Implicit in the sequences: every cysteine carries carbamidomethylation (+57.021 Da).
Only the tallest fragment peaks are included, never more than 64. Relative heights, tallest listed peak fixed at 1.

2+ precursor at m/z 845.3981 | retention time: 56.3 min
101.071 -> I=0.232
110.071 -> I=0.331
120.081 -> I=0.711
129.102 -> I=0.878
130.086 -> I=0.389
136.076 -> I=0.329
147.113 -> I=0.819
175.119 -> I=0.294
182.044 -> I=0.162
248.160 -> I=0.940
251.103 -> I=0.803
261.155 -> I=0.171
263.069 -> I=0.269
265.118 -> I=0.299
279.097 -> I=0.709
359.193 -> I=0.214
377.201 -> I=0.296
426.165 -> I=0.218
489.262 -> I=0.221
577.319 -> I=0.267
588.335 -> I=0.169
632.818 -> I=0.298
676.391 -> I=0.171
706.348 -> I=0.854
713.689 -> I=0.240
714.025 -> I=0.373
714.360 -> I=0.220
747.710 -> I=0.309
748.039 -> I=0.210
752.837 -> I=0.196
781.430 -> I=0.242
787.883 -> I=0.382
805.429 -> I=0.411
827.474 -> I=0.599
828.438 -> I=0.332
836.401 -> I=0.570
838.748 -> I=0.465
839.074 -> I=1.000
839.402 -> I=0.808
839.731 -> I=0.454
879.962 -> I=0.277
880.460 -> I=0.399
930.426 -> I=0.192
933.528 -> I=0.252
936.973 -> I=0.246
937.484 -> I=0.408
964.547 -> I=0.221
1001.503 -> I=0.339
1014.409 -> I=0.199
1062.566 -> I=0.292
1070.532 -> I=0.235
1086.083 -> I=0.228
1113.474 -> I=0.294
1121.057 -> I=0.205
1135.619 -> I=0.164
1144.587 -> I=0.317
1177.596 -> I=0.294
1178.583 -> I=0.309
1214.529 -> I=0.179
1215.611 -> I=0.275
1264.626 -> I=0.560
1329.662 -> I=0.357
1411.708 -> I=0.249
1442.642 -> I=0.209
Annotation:
147.11	y1
248.16	y2
377.20	y3
577.32	y5
676.39	y6
805.43	y7
933.53	y8
1062.57	y9
1177.60	y10
1264.63	y11
632.82	y11 2+
1411.71	y12
706.35	y12 2+
787.88	y13 2+
279.10	b2
426.17	b3
1014.41	b8
1113.47	b9
1214.53	b10
1442.64	b12
129.10	y1-H2O
130.09	y1-NH3
359.19	y3-H2O
251.10	a2
836.40	precursor-H2O 2+
120.08	immonium F
136.08	immonium Y
Putative peptide: DYFSDEKEVTVETK
Match probability: 99%
Modifications: none
Formula: C74H112N16O29
Error: +2.1 ppm
Matched intensity: 50%
Cleavages seen: 13 of 13
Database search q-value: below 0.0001
Order not fixed by the main ion series: none

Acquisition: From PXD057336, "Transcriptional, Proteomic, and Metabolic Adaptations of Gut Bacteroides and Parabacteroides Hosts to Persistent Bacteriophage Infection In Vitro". The proteins underwent trypsin digestion. MS instrument: Orbitrap Exploris 480 | fragmentation: HCD.